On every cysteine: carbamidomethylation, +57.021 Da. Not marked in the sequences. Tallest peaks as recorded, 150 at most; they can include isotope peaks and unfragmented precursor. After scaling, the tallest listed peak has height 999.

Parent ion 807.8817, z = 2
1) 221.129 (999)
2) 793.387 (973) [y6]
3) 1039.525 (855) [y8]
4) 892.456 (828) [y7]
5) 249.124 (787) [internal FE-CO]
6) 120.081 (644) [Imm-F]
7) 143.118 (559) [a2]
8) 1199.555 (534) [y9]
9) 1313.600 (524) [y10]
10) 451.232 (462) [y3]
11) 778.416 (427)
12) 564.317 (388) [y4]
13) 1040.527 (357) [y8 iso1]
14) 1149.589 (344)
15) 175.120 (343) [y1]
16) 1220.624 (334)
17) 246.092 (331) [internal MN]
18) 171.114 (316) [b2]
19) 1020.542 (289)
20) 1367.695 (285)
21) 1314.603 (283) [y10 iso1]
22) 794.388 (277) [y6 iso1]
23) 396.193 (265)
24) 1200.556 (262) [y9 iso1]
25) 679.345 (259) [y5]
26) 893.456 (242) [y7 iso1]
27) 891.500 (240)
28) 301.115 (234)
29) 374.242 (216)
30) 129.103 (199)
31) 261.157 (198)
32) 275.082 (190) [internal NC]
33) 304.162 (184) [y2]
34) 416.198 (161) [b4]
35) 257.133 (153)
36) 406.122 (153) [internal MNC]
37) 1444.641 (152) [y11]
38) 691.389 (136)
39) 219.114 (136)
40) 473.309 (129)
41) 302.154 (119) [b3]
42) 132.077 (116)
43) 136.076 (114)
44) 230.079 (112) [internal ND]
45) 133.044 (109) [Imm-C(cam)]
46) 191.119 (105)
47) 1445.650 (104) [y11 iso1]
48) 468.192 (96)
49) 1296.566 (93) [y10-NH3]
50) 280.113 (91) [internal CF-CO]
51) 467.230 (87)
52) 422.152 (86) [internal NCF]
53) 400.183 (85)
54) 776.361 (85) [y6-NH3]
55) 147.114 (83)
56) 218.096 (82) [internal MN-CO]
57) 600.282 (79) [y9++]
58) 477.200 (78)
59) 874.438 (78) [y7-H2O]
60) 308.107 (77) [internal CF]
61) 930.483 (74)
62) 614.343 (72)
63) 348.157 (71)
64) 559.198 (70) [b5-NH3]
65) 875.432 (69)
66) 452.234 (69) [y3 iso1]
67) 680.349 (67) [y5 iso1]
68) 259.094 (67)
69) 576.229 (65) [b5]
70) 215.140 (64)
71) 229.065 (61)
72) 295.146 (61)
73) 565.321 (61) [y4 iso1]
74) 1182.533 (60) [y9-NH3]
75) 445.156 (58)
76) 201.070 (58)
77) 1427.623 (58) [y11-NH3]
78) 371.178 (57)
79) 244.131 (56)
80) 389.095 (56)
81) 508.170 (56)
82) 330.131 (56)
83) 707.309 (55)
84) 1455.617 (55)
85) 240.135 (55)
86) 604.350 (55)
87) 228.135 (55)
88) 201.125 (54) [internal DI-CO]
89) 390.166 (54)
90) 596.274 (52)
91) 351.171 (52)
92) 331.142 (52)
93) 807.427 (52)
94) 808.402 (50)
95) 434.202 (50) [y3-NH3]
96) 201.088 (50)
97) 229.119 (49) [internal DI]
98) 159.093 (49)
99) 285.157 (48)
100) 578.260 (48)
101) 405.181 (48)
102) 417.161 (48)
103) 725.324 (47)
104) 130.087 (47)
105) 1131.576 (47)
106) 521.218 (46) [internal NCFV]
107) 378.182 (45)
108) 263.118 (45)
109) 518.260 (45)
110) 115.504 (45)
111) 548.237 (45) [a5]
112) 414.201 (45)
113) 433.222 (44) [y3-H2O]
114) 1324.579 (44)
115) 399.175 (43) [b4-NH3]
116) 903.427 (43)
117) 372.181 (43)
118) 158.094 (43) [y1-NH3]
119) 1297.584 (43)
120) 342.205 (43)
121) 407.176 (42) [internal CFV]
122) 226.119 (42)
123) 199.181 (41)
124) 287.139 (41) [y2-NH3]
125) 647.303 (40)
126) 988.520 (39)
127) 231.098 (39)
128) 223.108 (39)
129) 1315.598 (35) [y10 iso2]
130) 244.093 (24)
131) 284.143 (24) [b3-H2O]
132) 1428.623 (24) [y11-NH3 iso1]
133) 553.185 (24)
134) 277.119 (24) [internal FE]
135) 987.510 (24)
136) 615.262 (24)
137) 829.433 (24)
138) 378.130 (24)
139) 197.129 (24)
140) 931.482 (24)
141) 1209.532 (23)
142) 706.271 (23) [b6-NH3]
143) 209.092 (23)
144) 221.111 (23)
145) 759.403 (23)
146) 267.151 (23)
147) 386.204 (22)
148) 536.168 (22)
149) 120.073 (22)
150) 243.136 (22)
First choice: GIMNCFVNDIFER
Chance of being right: 0.99
Order not shown by the fragments: G1-I2

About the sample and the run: The biological material was derived from Nematostella vectensis. Conditions of this sample: material: whole polyps (3 females pooled); strain: North Carolina population; treatment: control (20 °C, normal conditions). The digest was prepared with trypsin. Run on Q Exactive, fragmented with HCD.